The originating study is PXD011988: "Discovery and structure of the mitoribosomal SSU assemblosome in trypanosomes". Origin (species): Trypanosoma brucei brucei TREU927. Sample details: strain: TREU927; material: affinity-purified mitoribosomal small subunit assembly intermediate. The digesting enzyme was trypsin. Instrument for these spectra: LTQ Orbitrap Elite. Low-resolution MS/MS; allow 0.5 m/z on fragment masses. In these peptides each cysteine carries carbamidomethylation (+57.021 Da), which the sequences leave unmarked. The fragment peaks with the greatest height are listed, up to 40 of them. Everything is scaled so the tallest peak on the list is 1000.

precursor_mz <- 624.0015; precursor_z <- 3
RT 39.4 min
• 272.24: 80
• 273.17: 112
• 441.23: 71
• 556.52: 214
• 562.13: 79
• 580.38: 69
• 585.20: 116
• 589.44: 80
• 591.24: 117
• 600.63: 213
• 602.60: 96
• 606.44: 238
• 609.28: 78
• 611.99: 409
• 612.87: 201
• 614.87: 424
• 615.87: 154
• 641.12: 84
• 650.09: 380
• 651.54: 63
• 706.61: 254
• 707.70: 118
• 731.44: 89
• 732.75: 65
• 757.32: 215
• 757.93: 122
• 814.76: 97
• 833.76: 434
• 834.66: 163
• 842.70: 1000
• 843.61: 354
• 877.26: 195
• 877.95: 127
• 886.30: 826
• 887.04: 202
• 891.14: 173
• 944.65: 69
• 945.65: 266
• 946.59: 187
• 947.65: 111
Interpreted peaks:
  600.63 y10++
  650.09 y11++ +V
  706.61 y12++ +L
  757.32 y13++ +T
  842.70 y15++ +GN
  562.13 y15+++
  886.30 y16++ +S
  441.23 b5-H2O
  591.24 y16+++ or y10-H2O++
Peptide call: VSGNTLVNDLVHHLSHK
Certainty: probable
Modifications: none | Chemical formula: C81H132N26O25 | Matched intensity: 38% | Protein match: Uncharacterized protein (Tb09.211.0950, Q38E61) | Precursor neutral mass: 1868.983 Da | Order taken from the database: G3-N4, N8-K17